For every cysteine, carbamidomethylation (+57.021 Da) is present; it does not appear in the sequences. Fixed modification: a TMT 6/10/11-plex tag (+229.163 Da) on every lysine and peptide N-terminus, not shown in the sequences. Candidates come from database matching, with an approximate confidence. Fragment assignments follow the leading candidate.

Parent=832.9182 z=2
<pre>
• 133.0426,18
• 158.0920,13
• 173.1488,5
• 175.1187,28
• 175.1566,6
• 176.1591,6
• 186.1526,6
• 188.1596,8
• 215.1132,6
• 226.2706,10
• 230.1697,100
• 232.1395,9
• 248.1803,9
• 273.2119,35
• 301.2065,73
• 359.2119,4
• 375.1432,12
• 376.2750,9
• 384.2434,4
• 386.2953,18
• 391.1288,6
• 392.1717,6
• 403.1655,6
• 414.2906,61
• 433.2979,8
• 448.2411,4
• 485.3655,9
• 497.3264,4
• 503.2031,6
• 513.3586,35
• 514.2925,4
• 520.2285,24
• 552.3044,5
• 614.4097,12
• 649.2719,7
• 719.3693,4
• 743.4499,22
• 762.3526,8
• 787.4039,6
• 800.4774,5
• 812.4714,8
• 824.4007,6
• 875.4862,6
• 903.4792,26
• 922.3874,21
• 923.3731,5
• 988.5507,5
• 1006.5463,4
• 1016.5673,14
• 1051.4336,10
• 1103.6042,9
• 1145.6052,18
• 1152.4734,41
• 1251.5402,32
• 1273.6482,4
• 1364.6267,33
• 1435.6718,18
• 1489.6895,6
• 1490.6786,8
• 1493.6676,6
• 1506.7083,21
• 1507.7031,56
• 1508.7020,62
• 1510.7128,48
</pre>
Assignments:
133.0426	imm C(cam)
158.0920	y1-NH3
175.1187	y1
215.1132	y2-NH3
230.1697	intact tag
232.1395	y2
273.2119	a1
301.2065	b1
375.1432	y3-NH3
386.2953	a2
391.1288	int TEC
392.1717	y3
403.1655	int ECL
414.2906	b2
485.3655	a3
503.2031	y4-NH3
513.3586	b3
520.2285	y4
614.4097	b4
649.2719	y5
743.4499	b5
762.3526	y6
824.4007	prec-NH3 2+
875.4862	a6
903.4792	b6
922.3874	y7
1016.5673	b7
1051.4336	y8
1145.6052	b8
1152.4734	y9
1251.5402	y10
1364.6267	y11
Interpretation: ALVTECLEQCGR [secure, 99%]
Calculated monoisotopic mass: 1663.8225 Da; Mass error: -0.4 ppm; Observed mass: 1663.822 Da; Order taken from the database: none

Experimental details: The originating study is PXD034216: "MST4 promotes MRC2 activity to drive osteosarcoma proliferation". The sample was sourced from Homo sapiens. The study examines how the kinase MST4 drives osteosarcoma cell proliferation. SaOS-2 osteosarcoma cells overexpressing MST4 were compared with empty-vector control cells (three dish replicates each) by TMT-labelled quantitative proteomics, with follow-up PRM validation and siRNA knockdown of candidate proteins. The sample: strain: SaOS-2; material: osteosarcoma cells; tmt mix: MST4 overexpression and empty vector control, three replicates each. Digest: trypsin. These are HCD spectra acquired on Orbitrap Fusion.